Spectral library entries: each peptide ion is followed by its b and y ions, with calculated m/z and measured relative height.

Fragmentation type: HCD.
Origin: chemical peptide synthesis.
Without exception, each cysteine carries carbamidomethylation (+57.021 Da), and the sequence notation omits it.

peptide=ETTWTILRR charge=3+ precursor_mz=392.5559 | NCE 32
- 175.1190 (70) y1
- 222.6557 (4) y3^2
- 279.1977 (13) y4^2
- 329.7216 (100) y5^2
- 331.2201 (4) y2
- 422.7612 (93) y6^2
- 444.3041 (8) y3
- 473.2851 (66) y7^2
- 523.8089 (10) y8^2
- 557.3882 (7) y4
- 658.4359 (19) y5

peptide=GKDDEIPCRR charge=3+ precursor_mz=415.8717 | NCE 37
- 166.1137 (1) y2^2
- 175.1190 (51) y1
- 186.1237 (14) b2
- 246.1290 (1) y3^2
- 294.6554 (74) y4^2
- 301.1506 (5) b3
- 331.2201 (4) y2
- 351.1974 (66) y5^2
- 415.7187 (83) y6^2
- 473.2322 (62) y7^2
- 491.2507 (4) y3
- 530.7457 (100) y8^2
- 588.3035 (29) y4
- 594.7932 (1) y9^2
- 701.3875 (1) y5

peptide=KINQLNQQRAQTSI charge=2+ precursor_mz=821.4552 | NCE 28
- 219.1339 (6) y2
- 242.1863 (17) b2
- 320.1816 (10) y3
- 356.2292 (8) b3
- 448.2402 (8) y4
- 484.2878 (7) b4
- 562.3202 (13) b9^2
- 597.3719 (25) b5
- 597.8387 (11) b10^2
- 661.8680 (100) b11^2
- 675.3784 (33) y6
- 700.8657 (19) y12^2
- 711.4148 (10) b6
- 712.3918 (98) b12^2
- 755.9079 (73) b13^2
- 757.4077 (16) y13^2
- 803.4370 (35) y7
- 839.4734 (12) b7
- 931.4955 (26) y8
- 967.5320 (13) b8
- 1045.5385 (80) y9
- 1123.6331 (11) b9
- 1158.6226 (41) y10
- 1194.6702 (11) b10
- 1286.6812 (23) y11
- 1322.7288 (7) b11
- 1400.7241 (59) y12
- 1513.8081 (17) y13

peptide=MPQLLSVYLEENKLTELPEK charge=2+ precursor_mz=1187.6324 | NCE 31
- 147.1128 (8) y1
- 229.1005 (6) b2
- 276.1554 (3) y2
- 357.1591 (42) b3
- 373.2082 (100) y3
- 470.2432 (65) b4
- 486.2922 (33) y4
- 583.3272 (39) b5
- 615.3348 (10) y5
- 670.3593 (20) b6
- 716.3825 (16) y6
- 769.4277 (10) b7
- 803.4222 (3) y13^2
- 829.4666 (17) y7
- 896.4724 (4) y15^2
- 932.4910 (6) b8
- 944.9899 (3) b16^2
- 953.0144 (5) y16^2
- 1045.5751 (4) b9
- 1071.6045 (15) y9
- 1073.5857 (6) y18^2
- 1122.1121 (12) y19^2
- 1174.6177 (4) b10
- 1200.6471 (13) y10
- 1303.6603 (4) b11
- 1329.6897 (22) y11
- 1417.7031 (3) b12
- 1442.7737 (28) y12
- 1605.8370 (47) y13
- 1658.8822 (5) b14
- 1704.9054 (15) y14
- 1791.9375 (33) y15
- 1888.9725 (5) b16
- 1905.0215 (13) y16